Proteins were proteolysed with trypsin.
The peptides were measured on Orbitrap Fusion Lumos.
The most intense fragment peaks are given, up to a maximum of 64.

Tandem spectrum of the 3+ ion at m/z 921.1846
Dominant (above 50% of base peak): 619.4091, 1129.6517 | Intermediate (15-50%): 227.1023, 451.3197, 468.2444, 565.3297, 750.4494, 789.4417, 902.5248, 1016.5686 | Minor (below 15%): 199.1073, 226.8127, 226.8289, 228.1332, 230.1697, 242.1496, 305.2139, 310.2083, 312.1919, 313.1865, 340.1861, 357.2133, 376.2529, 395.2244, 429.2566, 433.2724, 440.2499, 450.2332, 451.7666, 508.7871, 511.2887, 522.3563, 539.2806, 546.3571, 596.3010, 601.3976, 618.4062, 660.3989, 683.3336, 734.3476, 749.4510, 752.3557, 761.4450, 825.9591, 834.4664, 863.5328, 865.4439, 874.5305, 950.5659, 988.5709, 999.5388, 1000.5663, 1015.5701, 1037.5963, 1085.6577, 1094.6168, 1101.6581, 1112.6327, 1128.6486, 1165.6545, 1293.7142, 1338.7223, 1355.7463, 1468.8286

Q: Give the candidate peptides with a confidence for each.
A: (+304.21)-AGLNEINLPELQAGSSIMPAK(+304.21) (prob. 0.99)

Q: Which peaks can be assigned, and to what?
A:
* 199.1073 = internal-PE-28
* 227.1023 = internal-PE
* 228.1332 = internal-LN
* 242.1496 = internal-LQ
* 305.2139 = whole tag
* 310.2083 = y3^2
* 313.1865 = internal-LQA
* 340.1861 = internal-LPE
* 376.2529 = b1
* 433.2724 = b2
* 451.3197 = y1
* 468.2444 = internal-PELQ
* 522.3563 = y2
* 539.2806 = internal-PELQA
* 546.3571 = b3
* 596.3010 = internal-PELQAG
* 601.3976 = y3-18
* 619.4091 = y3
* 660.3989 = b4
* 750.4494 = y4
* 761.4450 = a5
* 789.4417 = b5
* 863.5328 = y5
* 874.5305 = a6
* 902.5248 = b6
* 950.5659 = y6
* 988.5709 = a7
* 999.5388 = b7-17
* 1016.5686 = b7
* 1037.5963 = y7
* 1094.6168 = y8
* 1101.6581 = a8
* 1112.6327 = b8-17
* 1129.6517 = b8
* 1165.6545 = y9
* 1293.7142 = y10
* 1338.7223 = b10-17
* 1355.7463 = b10
* 1468.8286 = b11

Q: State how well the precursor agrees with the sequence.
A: The deviation from the calculated m/z of 921.1853 is -0.8 ppm.